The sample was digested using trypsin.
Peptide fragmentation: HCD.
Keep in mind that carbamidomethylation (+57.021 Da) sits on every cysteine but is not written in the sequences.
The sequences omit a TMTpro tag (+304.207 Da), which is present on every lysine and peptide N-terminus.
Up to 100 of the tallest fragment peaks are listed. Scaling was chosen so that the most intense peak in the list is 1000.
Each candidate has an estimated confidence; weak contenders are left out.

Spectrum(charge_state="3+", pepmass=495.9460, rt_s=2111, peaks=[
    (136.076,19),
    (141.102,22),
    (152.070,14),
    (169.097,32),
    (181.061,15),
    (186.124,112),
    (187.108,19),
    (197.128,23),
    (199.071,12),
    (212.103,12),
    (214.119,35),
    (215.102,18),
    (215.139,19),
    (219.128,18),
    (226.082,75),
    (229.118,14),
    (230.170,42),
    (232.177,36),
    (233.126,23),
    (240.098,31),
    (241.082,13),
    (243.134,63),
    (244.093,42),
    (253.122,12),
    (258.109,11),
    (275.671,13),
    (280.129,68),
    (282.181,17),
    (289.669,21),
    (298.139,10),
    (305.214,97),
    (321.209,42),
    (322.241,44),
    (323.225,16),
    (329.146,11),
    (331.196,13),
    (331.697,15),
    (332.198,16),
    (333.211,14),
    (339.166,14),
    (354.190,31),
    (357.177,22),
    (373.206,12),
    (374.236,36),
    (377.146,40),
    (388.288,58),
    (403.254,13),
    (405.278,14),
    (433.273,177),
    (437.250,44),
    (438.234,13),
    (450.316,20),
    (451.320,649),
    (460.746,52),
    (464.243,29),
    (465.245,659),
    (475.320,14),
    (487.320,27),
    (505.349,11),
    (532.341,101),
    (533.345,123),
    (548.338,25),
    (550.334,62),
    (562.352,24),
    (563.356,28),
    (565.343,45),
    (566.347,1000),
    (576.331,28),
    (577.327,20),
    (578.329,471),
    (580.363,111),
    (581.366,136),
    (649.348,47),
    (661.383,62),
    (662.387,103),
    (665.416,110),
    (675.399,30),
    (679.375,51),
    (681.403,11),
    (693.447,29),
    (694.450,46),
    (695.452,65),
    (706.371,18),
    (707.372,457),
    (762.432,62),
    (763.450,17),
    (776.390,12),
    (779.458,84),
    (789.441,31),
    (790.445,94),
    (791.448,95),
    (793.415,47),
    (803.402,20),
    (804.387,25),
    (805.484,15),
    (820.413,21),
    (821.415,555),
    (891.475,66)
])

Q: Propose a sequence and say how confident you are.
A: CLENVDK
Confidence: very high

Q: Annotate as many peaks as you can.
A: internal NV-CO at 186.124, internal VD-CO at 187.108, internal NV at 214.119, internal VD at 215.102, internal LE-CO at 215.139, internal EN-H2O at 226.082, internal LE at 243.134, internal EN at 244.093, tag ion at 305.214, internal NVD at 329.146, y3++ at 333.211, internal LEN-H2O at 339.166, internal LEN at 357.177, a1 at 437.250, y1 at 451.320, b1 at 465.245, y2-H2O at 548.338, a2 at 550.334, y2 at 566.347, b2 at 578.329, y3 at 665.416, a3 at 679.375, b3 at 707.372, y4-NH3 at 762.432, y4 at 779.458, a4 at 793.415, b4-H2O at 803.402, b4-NH3 at 804.387, b4 at 821.415, y5-NH3 at 891.475

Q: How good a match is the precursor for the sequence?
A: With a calculated m/z of 495.9457, the error comes to +0.5 ppm.

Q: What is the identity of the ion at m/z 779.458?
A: At m/z 779.458 the ion is y4, which denotes the last 4 residues (NVDK), charge 1+.

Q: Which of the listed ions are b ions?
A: b1, b2, b3 and b4.